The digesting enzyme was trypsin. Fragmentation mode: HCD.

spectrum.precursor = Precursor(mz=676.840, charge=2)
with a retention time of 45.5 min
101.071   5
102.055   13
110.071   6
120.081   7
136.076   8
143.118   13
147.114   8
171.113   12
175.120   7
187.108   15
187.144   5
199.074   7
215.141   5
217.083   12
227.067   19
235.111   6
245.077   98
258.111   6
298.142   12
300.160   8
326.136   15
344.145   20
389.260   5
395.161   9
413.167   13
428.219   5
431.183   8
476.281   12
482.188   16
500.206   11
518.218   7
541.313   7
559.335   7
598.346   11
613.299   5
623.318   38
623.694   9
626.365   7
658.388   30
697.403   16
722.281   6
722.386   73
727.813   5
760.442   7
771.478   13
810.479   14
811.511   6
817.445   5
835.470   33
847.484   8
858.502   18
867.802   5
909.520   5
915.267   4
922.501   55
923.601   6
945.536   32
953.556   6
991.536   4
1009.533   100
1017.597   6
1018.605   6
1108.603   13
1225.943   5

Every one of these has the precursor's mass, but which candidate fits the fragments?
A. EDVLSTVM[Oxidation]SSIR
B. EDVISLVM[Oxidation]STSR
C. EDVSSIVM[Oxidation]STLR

C fits best.

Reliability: very strong, 99%
Fragment matches: 102.055: a1, 175.120: y1, 187.108: internal VS, 187.144: internal TL-CO, 215.141: internal TL, 217.083: a2, 227.067: b2-H2O, 245.077: b2, 326.136: b3-H2O, 344.145: b3, 413.167: b4-H2O, 476.281: y4, 623.318: y5, 658.388: y6-CH4SO, 722.386: y6, 835.470: y7, 858.502: y8-CH4SO, 922.501: y8, 945.536: y9-CH4SO, 1009.533: y9, 1108.603: y10